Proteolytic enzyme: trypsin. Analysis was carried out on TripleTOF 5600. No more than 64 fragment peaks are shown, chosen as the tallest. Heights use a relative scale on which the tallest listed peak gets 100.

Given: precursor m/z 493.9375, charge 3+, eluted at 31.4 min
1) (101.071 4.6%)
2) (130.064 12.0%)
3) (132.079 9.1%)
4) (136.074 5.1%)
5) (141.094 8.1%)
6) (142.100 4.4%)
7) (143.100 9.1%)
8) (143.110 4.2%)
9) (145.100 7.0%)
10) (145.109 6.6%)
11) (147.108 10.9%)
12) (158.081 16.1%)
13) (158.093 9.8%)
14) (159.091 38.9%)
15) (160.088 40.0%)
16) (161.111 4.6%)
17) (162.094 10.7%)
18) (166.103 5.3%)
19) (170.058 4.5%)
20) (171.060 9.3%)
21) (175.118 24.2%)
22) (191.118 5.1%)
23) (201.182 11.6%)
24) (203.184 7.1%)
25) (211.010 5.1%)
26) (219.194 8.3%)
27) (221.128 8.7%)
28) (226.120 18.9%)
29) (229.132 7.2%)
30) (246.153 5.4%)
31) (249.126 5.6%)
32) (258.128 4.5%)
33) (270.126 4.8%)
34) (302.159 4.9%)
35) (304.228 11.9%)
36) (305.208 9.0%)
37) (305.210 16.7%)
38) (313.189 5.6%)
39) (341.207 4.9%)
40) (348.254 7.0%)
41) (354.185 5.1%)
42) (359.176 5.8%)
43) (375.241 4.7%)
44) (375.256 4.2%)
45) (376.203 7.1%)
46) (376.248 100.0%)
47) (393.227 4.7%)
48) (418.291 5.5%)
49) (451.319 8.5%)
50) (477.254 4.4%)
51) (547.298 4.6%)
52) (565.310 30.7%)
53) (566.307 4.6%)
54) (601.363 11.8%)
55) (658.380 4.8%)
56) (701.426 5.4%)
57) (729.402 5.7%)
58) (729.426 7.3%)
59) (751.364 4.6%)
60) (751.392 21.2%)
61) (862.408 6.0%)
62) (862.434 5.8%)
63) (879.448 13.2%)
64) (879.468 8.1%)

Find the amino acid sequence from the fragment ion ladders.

The precursor ion (m/z 493.9375, charge 3+) has a neutral mass of 1478.791 Da.

y series (read from the C-terminus; start 19.018, water plus a proton):
y1 175.118: +156.100 = R
y2 246.153: +71.035 = A
y3 393.227: +147.074 = F
y5 565.310: +172.083 = a gap (could be A + T, in either order)
y6 751.392: +186.082 = W
y7 879.448: +128.056 = Q
Gap from the last y ion to MH+: 600.35 = a gap, left open

Reading from the N-terminal end, the b series starts at a proton (1.007):
b1 376.248: +375.241 = A with the terminal +304.21
b3 601.363: +225.115 = a gap (could be P + Q, in either order)
b4 729.426: +128.063 = Q

From these steps alone: (itraq8)-A(225.115 Da)QW(172.083 Da)FAR.

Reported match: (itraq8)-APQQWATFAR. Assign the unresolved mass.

PQ weighs 225.111, for the gap of 225.115.
AT weighs 172.085, for the gap of 172.083.
Calculated mass 1478.794 Da; observed 1478.791 Da.

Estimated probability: 0.99
What each peak is: 175.118 y1 | 246.153 y2 | 393.227 y3 | 565.310 y5 | 751.392 y6 | 376.203 y6²⁺ | 879.448 y7 | 376.248 b1 | 601.363 b3 | 729.426 b4 | 158.093 y1-NH3 | 229.132 y2-NH3 | 477.254 y4-NH3 | 547.298 y5-H2O | 862.408 y7-NH3 | 348.254 a1 | 701.426 a4 | 221.128 TF-CO internal | 226.120 PQ internal | 249.126 TF internal | 101.071 Imm-Q | 159.091 Imm-W